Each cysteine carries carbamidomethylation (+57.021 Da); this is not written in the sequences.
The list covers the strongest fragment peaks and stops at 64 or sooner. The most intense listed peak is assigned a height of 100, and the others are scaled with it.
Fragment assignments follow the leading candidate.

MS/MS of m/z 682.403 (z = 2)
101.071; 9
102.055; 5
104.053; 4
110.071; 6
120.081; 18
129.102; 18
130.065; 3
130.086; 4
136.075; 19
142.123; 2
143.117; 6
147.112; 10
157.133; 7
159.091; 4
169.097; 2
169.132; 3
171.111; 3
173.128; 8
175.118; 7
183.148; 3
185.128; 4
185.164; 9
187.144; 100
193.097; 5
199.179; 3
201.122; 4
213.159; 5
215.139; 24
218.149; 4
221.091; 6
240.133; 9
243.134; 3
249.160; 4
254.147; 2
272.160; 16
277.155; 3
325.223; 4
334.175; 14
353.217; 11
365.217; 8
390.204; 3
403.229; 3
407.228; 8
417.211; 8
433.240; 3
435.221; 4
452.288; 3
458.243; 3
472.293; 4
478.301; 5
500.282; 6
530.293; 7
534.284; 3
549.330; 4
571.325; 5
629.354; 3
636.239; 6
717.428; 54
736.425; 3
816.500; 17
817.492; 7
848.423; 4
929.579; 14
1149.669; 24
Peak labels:
y1 +K: 147.11
y2 +A: 218.15
y3 +F: 365.22
y4 +L: 478.30
y7 +PAA: 717.43
y8 +V: 816.50
y9 +L: 929.58
y11 +GY: 1149.67
b2 +TI: 215.14
b3 +G: 272.16
b4 +Y: 435.22
y1-H2O: 129.10
y1-NH3: 130.09
y2-NH3: 201.12
b3-H2O: 254.15
b4-H2O: 417.21
b5-H2O: 530.29
a2: 187.14
a4: 407.23
internal IG-CO: 143.12
internal AL-CO: 157.13
internal PA: 169.10
internal IG: 171.11
internal AL: 185.13
internal LV-CO: 185.16
internal GY-CO: 193.10
internal LV: 213.16
internal GY: 221.09
internal PAA: 240.13
internal YL-CO: 249.16
internal YL: 277.16
internal IGY: 334.18
internal PAAL: 353.22
internal GYLV: 433.24
internal PAALF: 500.28
internal PAALFA: 571.33
imm(F): 120.08
imm(Y): 136.08
Peptide matches:
1. TIGYLVPAALFAK: 0.99
Modified residues: none
Backbone bonds with an ion: 9 of 12
Organism: Bacillus atrophaeus
Residues whose order the peaks leave open: T1-I2, P7-A9

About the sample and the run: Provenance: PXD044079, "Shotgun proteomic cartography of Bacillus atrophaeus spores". Derived from Bacillus atrophaeus ATCC 9372. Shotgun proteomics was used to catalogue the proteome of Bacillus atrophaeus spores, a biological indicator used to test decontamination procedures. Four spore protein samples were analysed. Recorded for this sample: strain: ATCC 9372; material: spores; extract: SDS-PAGE single band, trypsin digest. Enzyme used for proteolysis: trypsin. Instrument | Q Exactive HF.